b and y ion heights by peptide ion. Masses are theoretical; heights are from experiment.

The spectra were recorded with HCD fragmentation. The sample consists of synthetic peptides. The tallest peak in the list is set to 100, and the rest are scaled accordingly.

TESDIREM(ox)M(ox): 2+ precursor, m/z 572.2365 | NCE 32
166.053 : 20 (y1+)
231.098 : 73 (b2+)
313.089 : 6 (y2+)
318.130 : 6 (b3+)
356.162 : 1 (y5++)
416.196 : 1 (b7++)
433.157 : 6 (b4+)
442.131 : 2 (y3+)
457.191 : 1 (y7++)
598.232 : 22 (y4+)
702.342 : 6 (b6+)
711.316 : 39 (y5+)
826.343 : 17 (y6+)
831.384 : 14 (b7+)
913.375 : 100 (y7+)
978.420 : 12 (b8+)
1042.418 : 4 (y8+)

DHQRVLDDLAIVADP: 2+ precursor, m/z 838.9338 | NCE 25
116.071 : 10 (y1+)
231.098 : 14 (y2+)
253.093 : 2 (b2+)
401.203 : 4 (y4+)
490.233 : 4 (b8++)
546.775 : 12 (b9++)
582.294 : 100 (b10++)
638.836 : 83 (b11++)
688.370 : 44 (b12++)
723.889 : 17 (b13++)
749.405 : 3 (b6+)
781.402 : 55 (b14++)
979.459 : 3 (b8+)
1092.543 : 5 (b9+)
1163.580 : 17 (b10+)
1276.664 : 16 (b11+)
1375.733 : 4 (b12+)
1446.770 : 6 (b13+)

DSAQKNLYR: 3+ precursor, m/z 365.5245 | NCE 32
175.119 : 100 (y1+)
203.066 : 5 (b2+)
338.182 : 30 (y2+)
451.266 : 20 (y3+)
565.309 : 35 (y4+)
693.404 : 23 (y5+)

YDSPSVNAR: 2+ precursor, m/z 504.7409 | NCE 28
175.119 : 3 (y1+)
246.156 : 3 (y2+)
273.653 : 1 (y5++)
279.098 : 75 (b2+)
322.180 : 62 (y6++)
360.199 : 18 (y3+)
365.696 : 51 (y7++)
366.130 : 23 (b3+)
459.267 : 13 (y4+)
463.182 : 1 (b4+)
546.299 : 42 (y5+)
550.214 : 1 (b5+)
643.352 : 100 (y6+)
730.384 : 74 (y7+)
845.411 : 27 (y8+)